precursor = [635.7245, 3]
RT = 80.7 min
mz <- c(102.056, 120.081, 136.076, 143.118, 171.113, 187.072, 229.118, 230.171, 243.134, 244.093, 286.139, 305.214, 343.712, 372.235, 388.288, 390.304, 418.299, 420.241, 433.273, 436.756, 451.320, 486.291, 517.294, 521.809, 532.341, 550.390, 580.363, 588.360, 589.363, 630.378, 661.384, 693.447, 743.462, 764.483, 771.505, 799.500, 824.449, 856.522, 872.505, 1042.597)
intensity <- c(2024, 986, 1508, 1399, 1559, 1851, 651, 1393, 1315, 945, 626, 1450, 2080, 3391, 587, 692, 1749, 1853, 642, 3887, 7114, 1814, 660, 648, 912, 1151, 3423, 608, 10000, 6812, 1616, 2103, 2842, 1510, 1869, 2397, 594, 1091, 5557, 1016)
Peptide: (+304.21)-DPLIEVAVALEK(+304.21)
Est. probability: 0.99
PTMs: a TMTpro tag on the N-terminus and a TMTpro tag on K12
Molecular formula: C75[13C]14H151N15[15N]4O25
Explained intensity: 42%
Bonds covered: 9 of 11
Measured neutral mass: 1904.152 Da
Residues the ladder does not order: V6-V8
Assigned peaks:
y1 451.320
y2 580.363
y3 693.447
y4 764.483
b1 420.241
b2 517.294
b3 630.378
b4 743.462
b5 872.505
Imm-E 102.056
tag ion 305.214

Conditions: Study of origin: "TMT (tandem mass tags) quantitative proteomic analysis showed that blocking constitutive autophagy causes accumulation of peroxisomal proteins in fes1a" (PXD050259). Source species: Arabidopsis thaliana. Conditions of this sample: material: seedlings; medium: MS solid medium. Cleavage enzyme: trypsin. Mass spectrometer: Q Exactive HF. Fragmentation method: HCD.